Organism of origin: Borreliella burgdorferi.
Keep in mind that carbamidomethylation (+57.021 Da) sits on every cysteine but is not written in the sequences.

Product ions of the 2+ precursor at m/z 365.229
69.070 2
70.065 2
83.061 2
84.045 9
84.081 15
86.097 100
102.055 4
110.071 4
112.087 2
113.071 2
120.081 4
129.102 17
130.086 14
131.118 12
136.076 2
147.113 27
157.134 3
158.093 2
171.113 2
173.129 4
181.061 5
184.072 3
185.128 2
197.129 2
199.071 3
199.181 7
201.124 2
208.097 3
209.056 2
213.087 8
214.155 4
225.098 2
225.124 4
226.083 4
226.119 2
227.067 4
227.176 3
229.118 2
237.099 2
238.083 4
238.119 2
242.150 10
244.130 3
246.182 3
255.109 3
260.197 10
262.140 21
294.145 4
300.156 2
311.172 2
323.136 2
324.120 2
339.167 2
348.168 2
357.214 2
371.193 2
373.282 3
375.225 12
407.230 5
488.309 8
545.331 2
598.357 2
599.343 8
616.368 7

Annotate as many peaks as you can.
86.097 imm. L/I
147.113 y1
129.102 y1-H2O
84.081 imm. K-NH3
130.086 y1-NH3
242.150 b3
260.197 y2
488.309 y4
599.343 y6-NH3
199.181 int(LI-CO)
616.368 y6
214.155 a3
157.134 a2
227.176 int(LI)
373.282 y3
339.167 b4-H2O
185.128 b2
545.331 y5
229.118 int(N(+0.98)L)
201.124 int(N(+0.98)L-CO)

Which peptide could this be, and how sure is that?
IAGN(+0.98)LIK, very high

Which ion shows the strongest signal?
The peak at m/z 86.097 comes from imm. L/I, that is, the immonium ion of leucine or isoleucine.

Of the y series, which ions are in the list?
y1, y2, y3, y4, y5 and y6.

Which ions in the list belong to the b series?
b2 and b3.

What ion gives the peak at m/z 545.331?
Peak m/z 545.331 -> y5: the last 5 residues (GNLIK), charge 1+.